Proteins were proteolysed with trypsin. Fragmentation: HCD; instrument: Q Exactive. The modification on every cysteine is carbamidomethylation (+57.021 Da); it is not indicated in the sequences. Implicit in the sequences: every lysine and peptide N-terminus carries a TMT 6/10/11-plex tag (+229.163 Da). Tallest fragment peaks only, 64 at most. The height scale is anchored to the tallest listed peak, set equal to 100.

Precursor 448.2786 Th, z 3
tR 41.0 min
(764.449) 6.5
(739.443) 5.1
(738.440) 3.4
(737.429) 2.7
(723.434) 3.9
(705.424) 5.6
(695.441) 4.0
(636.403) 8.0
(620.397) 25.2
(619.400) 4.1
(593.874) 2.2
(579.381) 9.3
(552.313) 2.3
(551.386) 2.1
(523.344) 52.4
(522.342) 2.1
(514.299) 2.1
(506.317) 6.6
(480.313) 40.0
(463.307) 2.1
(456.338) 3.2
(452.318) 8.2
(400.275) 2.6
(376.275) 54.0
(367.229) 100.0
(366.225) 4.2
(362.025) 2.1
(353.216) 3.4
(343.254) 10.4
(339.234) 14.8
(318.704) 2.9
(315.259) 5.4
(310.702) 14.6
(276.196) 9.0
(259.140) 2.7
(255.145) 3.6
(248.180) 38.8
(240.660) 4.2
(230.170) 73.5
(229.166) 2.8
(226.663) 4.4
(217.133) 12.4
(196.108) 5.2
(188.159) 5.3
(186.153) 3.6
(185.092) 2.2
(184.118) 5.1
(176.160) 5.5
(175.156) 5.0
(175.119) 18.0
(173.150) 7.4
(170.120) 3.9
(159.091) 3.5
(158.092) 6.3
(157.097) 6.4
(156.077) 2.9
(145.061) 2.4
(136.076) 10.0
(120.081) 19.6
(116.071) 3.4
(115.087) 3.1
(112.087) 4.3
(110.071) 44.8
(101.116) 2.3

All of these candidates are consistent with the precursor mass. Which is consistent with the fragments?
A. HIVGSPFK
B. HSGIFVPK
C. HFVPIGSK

Option A. How many b and y ions match? 13 for A, 3 for B and 5 for C.

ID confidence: firm, 99%
Interpreted peaks:
110.071 → imm. H
120.081 → imm. F
145.061 → int(GS)
157.097 → int(VG)
184.118 → b1^2
185.092 → int(SP)
230.170 → cleaved tag
240.660 → b2^2
310.702 → y3^2
318.704 → b4^2
339.234 → a1
353.216 → b5-H2O^2
367.229 → b1
376.275 → y1
452.318 → a2
480.313 → b2
506.317 → y2-NH3
523.344 → y2
551.386 → a3
579.381 → b3
620.397 → y3
636.403 → b4
695.441 → a5
705.424 → b5-H2O
723.434 → b5
764.449 → y5